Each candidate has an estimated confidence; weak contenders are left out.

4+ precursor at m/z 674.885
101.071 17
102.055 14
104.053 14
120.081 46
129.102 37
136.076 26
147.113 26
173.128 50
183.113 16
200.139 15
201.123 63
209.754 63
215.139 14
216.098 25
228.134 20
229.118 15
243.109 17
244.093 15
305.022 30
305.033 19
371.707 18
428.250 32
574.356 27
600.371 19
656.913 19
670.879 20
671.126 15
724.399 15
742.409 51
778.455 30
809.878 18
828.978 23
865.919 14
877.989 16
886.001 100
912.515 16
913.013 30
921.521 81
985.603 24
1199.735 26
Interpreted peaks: {"886.001": "y16 2+", "921.521": "y17 2+", "201.123": "b2", "742.409": "b7", "173.128": "a2", "129.102": "y1-H2O", "428.250": "internal LSVQ", "913.013": "y17-NH3 2+", "778.455": "y14 2+", "574.356": "y5", "147.113": "y1", "1199.735": "y11", "216.098": "internal NT", "985.603": "y9", "828.978": "y15 2+", "228.134": "internal VQ", "600.371": "y11 2+", "656.913": "y12 2+", "101.071": "immonium Q", "243.109": "internal QN", "183.113": "b2-H2O", "912.515": "y17-H2O 2+", "724.399": "b7-H2O", "200.139": "internal VQ-CO", "244.093": "internal NE", "215.139": "internal IT", "102.055": "immonium E"}
Likeliest peptide: LSLSVQNLANTNEITIVQAIGELKK (90%)
Mods: none; Share of listed intensity explained: 72%; Source protein: Uncharacterized protein SkfG (skfG, O31429); Protein positions: 8-32; Taxon: Bacillus subtilis; Residues whose order the peaks leave open: L1-S2, L3-N7, N12-E13, T15-I16, V17-I20, G21-K24

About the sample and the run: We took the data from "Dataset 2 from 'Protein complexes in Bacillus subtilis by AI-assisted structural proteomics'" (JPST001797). The sample was sourced from Bacillus subtilis subsp. subtilis str. 168. Sample details: strain: 168; material: cell debris (insoluble fraction); treatment: in-cell crosslinking with DSSO; fraction: SCX 3, SEC 6. The digestion used trypsin. The instrument was Q Exactive HF.